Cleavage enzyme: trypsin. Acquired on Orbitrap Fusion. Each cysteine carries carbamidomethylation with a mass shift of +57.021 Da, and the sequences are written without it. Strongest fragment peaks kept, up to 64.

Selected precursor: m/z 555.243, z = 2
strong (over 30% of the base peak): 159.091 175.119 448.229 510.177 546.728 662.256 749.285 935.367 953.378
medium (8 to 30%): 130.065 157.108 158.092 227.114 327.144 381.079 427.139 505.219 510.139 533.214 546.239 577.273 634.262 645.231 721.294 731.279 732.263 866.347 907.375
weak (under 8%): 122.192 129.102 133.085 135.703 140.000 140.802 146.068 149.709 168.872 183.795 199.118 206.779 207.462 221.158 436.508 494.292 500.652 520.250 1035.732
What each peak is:
ion	m/z
y1 +R	175.119
y3 +SW	448.229
y4 +E	577.273
y6 +CE	866.347
y7 +S	953.378
b4	533.214
b5 +E	662.256
b6 +S	749.285
b7 +W	935.367
y1-H2O	157.108
y1-NH3	158.092
b2-NH3	227.114
b5-NH3	645.231
b6-H2O	731.279
b6-NH3	732.263
a4	505.219
a5	634.262
a6	721.294
a7	907.375
prec-H2O^2+	546.239
prec-NH3^2+	546.728
Imm-W	159.091
Top hit: RSCEESWR - 0.99
Modifications: only the fixed ones
Chemical formula: C44H68N16O16S
Theoretical neutral mass: 1108.4720 Da
Share of listed intensity explained: 76%
Bonds covered: 6 of 7
From protein: Kinesin-like protein KIF1C (KIF1C, O43896)
Species: Homo sapiens
Observed mass: 1108.471 Da
Order taken from the database: C3-E4